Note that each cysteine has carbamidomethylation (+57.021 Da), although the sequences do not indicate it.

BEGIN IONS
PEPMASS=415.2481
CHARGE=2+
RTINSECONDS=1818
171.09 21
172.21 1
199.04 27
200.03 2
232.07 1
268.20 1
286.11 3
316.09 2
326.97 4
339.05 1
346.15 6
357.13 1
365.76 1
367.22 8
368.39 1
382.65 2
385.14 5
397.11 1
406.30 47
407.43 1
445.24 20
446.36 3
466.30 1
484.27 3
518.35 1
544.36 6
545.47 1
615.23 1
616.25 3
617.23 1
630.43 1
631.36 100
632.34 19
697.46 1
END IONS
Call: VVSVVNGR
Assignment confidence: 99%
PTMs: none
Molecular formula: C35H64N12O11
Theoretical neutral mass: 828.4818 Da
Mass error: -0.1 ppm
Backbone bonds with an ion: 4 of 7
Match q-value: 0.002
Species: Thermaerobacillus caldiproteolyticus
Neutral mass: 828.482 Da
Cleavage: one end was not made by the enzyme
Ions assigned: {"171.09": "a2", "199.04": "b2", "286.11": "b3", "346.15": "y3", "367.22": "b4-H2O", "368.39": "b4-H2O M+1", "385.14": "b4", "406.30": "parent-H2O²⁺", "445.24": "y4", "446.36": "y4 M+1", "484.27": "b5", "544.36": "y5", "545.47": "y5 M+1", "631.36": "y6", "632.34": "y6 M+1"}

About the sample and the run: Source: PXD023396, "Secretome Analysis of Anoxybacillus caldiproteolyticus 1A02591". Species of origin: Thermaerobacillus caldiproteolyticus. Sample details: strain: 1A02591; material: culture supernatant (secretome); medium: casein medium (0.3% casein, 0.2% yeast extract, artificial seawater, pH 7.5); time: 12 h growth at 55°C; extract: TCA/acetone precipitated proteins, trypsin digest; genome: JAEILW000000000. Digestion was done with trypsin. Acquired on LTQ Orbitrap Elite with CID. Fragment m/z values are accurate only to about 0.5.